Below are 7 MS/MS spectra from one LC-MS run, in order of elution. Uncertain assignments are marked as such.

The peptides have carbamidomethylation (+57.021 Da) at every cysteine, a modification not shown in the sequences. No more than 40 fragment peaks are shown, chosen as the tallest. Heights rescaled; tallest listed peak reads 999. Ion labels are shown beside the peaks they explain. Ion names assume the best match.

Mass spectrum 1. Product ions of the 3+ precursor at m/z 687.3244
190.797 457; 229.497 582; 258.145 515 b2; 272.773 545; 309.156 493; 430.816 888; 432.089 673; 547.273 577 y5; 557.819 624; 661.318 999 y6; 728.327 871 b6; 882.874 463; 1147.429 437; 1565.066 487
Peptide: KENNNQVETDNLNGDVEK (confidence 0.60)

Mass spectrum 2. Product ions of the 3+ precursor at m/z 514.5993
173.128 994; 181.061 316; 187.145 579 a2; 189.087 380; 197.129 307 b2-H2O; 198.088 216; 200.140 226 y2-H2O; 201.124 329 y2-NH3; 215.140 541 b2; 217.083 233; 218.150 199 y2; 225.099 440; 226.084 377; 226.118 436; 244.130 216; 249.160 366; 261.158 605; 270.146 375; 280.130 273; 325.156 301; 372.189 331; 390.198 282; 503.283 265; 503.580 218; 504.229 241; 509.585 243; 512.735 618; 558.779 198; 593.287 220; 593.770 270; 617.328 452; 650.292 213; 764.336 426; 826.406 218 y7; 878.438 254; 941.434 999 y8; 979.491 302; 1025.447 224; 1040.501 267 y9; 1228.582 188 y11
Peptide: ITVSTVN(deam)NEEHVAK (confidence 0.85)
Mods: deamidation on N7
Precursor error: +1.8 ppm
Cleavages seen: 6 of 13

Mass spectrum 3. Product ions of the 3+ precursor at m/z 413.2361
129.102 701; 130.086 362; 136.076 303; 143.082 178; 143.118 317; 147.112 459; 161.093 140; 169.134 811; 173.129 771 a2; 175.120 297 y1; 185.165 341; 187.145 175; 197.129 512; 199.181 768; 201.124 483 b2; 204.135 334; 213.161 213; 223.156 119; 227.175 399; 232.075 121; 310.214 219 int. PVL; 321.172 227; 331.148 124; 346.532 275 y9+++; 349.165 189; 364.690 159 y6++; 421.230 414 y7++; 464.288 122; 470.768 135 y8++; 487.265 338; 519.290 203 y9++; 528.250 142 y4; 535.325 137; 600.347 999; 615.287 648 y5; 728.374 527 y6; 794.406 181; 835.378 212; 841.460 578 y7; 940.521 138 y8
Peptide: VTPVLLSHTDR (confidence 0.99)
Mods: none
Precursor error: +3.1 ppm
Cleavages seen: 7 of 10

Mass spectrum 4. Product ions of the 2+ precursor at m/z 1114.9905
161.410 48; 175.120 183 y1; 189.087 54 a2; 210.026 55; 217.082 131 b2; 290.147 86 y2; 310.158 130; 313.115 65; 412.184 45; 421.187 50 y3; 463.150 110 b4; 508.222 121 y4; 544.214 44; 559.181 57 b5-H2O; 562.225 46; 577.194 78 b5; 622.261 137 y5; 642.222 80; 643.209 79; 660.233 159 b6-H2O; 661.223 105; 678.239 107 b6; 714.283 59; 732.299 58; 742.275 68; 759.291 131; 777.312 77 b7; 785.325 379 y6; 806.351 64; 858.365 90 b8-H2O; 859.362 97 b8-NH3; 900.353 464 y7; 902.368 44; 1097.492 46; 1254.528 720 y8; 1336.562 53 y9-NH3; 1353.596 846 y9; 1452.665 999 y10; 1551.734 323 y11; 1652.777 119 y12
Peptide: TDMDNTVVVK(bio)DYNSMDR (confidence 0.90)
Mods: biotinylation on K10
Precursor error: +5.2 ppm
Cleavages seen: 14 of 16

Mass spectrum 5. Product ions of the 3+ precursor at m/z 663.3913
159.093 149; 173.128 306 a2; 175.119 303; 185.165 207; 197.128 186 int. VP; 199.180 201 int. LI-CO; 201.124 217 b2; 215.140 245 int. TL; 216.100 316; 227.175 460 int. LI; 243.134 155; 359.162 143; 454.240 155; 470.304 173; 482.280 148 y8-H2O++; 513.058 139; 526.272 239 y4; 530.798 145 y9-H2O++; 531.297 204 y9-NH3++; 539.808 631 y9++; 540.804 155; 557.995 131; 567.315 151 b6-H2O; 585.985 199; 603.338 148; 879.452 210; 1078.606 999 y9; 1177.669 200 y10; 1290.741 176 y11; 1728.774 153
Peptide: LSN(deam)GVLIIVPQTLIHNQK (confidence 0.90)
Mods: deamidation on N3
Precursor error: +2.7 ppm
Cleavages seen: 5 of 17

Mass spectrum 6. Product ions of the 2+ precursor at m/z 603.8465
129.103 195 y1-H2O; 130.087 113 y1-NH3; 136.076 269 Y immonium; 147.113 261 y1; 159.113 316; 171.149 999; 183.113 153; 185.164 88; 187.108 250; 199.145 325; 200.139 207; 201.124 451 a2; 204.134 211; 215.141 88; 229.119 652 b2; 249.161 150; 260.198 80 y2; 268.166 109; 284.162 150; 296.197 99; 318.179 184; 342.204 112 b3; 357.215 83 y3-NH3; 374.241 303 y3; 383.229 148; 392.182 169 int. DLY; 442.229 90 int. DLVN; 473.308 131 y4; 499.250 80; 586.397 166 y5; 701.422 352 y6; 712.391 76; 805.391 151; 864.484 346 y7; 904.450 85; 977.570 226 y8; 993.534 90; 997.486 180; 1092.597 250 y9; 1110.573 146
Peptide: IDLYDLVNIK selected as M+1 (confidence 0.99)
Mods: none
Cleavages seen: 9 of 9

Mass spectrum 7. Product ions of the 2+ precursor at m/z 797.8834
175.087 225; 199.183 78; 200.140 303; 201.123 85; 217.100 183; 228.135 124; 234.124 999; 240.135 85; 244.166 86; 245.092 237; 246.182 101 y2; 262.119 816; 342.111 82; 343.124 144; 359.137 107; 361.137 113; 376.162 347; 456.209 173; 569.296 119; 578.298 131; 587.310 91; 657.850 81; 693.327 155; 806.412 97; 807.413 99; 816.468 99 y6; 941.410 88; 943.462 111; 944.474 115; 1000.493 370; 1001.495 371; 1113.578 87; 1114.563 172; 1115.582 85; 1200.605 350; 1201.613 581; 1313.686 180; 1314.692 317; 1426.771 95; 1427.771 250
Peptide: SN(deam)GSGNNFFYFLVK (confidence 0.40)

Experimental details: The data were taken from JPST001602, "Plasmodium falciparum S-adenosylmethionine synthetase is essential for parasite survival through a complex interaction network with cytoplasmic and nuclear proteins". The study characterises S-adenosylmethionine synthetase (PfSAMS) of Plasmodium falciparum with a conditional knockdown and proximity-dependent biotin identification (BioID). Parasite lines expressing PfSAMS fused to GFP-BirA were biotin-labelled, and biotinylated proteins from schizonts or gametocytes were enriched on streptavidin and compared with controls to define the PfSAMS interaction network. The sample: organism: Plasmodium falciparum; strain: NF54; extract: streptavidin pull-down of biotinylated proteins; method: nanoLC-MS/MS Orbitrap Exploris 480 DDA positive mode. The protein sample was treated with trypsin for digestion. MS2 fragmentation method: HCD.